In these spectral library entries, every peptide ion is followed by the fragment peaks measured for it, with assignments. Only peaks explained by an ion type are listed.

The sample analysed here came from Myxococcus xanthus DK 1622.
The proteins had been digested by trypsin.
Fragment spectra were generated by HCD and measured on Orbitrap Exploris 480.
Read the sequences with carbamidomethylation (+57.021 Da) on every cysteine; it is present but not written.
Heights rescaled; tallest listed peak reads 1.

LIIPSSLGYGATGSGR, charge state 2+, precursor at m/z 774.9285
1209.59;1.000 [y13+]
605.30;0.885 [y7+]
825.39;0.295 [y9+]
661.84;0.249 [y14++]
1112.53;0.116 [y12+]
1025.51;0.102 [y11+]
1322.66;0.092 [y14+]
938.47;0.087 [y10+]
340.26;0.070 [b3+]
272.12;0.051 [PSS internal]
596.29;0.048 [y13-H2O++]
254.11;0.044 [PSS-H2O internal]
Estimated confidence: fairly confident, 90%

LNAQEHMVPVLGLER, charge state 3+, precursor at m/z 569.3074
783.47;1.000 [y7+]
587.35;0.643 [y5+]
474.27;0.450 [y4+]
796.91;0.313 [y14++]
923.45;0.289 [b8+]
739.89;0.286 [y13++]
392.24;0.249 [y7++]
686.43;0.158 [y6+]
882.54;0.147 [y8+]
1013.58;0.110 [y9+]
Estimated confidence: confident, 99%

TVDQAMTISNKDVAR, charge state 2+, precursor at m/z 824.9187
1003.55;1.000 [y9+]
1134.59;0.968 [y10+]
724.86;0.923 [y13++]
789.42;0.754 [y7+]
1205.63;0.572 [y11+]
902.51;0.455 [y8+]
667.35;0.371 [y12++]
816.41;0.364 [precursor-NH3++]
345.22;0.304 [y3+]
1448.72;0.295 [y13+]
515.24;0.287 [b5+]
815.91;0.252 [precursor-H2O++]
658.84;0.198 [y12-NH3++]
444.21;0.169 [b4+]
315.13;0.165 [DQA internal]
497.24;0.163 [b5-H2O+]
702.40;0.161 [y6+]
603.32;0.157 [y11++]
460.25;0.121 [y4+]
729.33;0.114 [b7-H2O+]
567.80;0.113 [y10++]
316.15;0.103 [b3+]
1333.68;0.102 [y12+]
628.27;0.101 [b6-H2O+]
716.35;0.101 [y13-NH3++]
1304.62;0.094 [b12+]
498.23;0.093 [b5-NH3+]
774.90;0.091 [y14++ 13C]
646.29;0.090 [b6+]
715.85;0.078 [y13-H2O++]
774.39;0.066 [y14++]
588.34;0.062 [y5+]
502.28;0.058 [y9++]
487.25;0.052 [a5+]
Estimated confidence: confident, 99%

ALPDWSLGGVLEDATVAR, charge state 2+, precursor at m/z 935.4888
1087.57;1.000 [y11+]
843.43;0.732 [y16++]
1287.69;0.472 [y13+]
874.46;0.413 [y8+]
1200.67;0.358 [y12+]
1030.55;0.328 [y10+]
761.38;0.180 [y7+]
399.17;0.174 [PDW internal]
486.19;0.158 [PDWS internal]
973.52;0.119 [y9+]
517.31;0.112 [y5+]
1473.80;0.101 [y14+]
1685.85;0.090 [y16+]
Estimated confidence: confident, 99%